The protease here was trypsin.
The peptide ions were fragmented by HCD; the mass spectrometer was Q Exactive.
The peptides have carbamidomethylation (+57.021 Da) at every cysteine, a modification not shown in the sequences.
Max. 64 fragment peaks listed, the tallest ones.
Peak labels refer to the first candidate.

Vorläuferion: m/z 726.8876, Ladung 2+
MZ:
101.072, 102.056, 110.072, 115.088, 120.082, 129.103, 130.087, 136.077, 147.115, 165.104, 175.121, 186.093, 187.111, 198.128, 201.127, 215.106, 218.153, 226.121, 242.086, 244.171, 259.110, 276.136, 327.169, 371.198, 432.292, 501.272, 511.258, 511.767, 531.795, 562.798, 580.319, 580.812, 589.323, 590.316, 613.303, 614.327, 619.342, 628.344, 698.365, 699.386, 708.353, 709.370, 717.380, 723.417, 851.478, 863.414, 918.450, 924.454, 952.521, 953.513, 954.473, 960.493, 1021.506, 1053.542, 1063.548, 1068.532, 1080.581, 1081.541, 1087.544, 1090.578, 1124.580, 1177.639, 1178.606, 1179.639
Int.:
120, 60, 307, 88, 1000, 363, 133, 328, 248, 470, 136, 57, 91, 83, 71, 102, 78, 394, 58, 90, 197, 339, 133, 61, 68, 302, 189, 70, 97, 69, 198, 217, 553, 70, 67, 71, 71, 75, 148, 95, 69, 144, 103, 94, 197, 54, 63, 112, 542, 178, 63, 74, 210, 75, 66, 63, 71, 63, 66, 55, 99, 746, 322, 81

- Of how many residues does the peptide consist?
  A total of 13 residues.

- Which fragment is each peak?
  147.115 -> y1 +K; 218.153 -> y2 +A; 432.292 -> y4 +TL; 723.417 -> y6 +YQ; 851.478 -> y8 +GA; 952.521 -> y9 +T; 1080.581 -> y10 +Q; 1177.639 -> y11 +P; 589.323 -> y11²⁺; 276.136 -> b2 +FQ; 129.103 -> y1-H2O; 130.087 -> y1-NH3; 201.127 -> y2-NH3; 1063.548 -> y10-NH3; 531.795 -> y10-H2O²⁺; 580.319 -> y11-H2O²⁺; 580.812 -> y11-NH3²⁺; 259.110 -> b2-NH3; 198.128 -> QP-CO internal; 226.121 -> QP internal; 327.169 -> PQT internal; 101.072 -> imm(Q); 120.082 -> imm(F); 136.077 -> imm(Y)

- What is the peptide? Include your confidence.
  FQPQTGAYQTLAK (0.99)

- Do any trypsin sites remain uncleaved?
  No.

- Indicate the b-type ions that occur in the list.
  b2.